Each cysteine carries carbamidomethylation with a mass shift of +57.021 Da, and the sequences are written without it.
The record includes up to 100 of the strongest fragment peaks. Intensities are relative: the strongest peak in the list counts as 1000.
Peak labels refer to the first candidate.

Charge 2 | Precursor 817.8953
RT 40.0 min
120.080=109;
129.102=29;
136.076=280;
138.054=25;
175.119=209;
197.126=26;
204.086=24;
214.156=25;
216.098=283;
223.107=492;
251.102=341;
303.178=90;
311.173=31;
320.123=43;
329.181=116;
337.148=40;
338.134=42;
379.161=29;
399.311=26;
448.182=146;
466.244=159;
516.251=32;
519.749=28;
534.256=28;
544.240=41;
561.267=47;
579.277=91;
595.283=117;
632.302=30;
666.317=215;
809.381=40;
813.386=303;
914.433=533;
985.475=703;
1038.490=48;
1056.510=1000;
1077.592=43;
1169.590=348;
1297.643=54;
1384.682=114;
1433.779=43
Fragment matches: 175.119 is y1 | 303.178 is y2 | 466.244 is y3 | 595.283 is y4 | 666.317 is y5 | 813.386 is y6 | 914.433 is y7 | 985.475 is y8 | 1056.510 is y9 | 1169.590 is y10 | 1297.643 is y11 | 1384.682 is y12 | 251.102 is b2 | 338.134 is b3 | 579.277 is b5 | 1038.490 is y9-H2O | 519.749 is y9-H2O++ | 320.123 is b3-H2O | 448.182 is b4-H2O | 561.267 is b5-H2O | 632.302 is b6-H2O | 223.107 is a2 | 809.381 is parent-NH3++ | 216.098 is internal SQ | 311.173 is internal SQL-H2O | 329.181 is internal SQL | 379.161 is internal YSQ | 120.080 is F immonium | 136.076 is Y immonium
Leading candidate: SYSQLAATFAEYQR
Confidence in the match: very strong, 99%
Mods: none; Calculated mass: 1633.7736 Da; Matched intensity: 94%; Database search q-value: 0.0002; Neutral mass: 1633.776 Da

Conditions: Comparative proteomics of salivary glands from two phytophagous stink bugs, the invasive brown marmorated stink bug and the native southern green stink bug, to characterise salivary proteins potentially involved in plant-insect interactions. Salivary glands were dissected from mature females of each species and analysed by LC-MS/MS. Proteins were proteolysed with trypsin. What were the spectra measured on? Q Exactive Plus.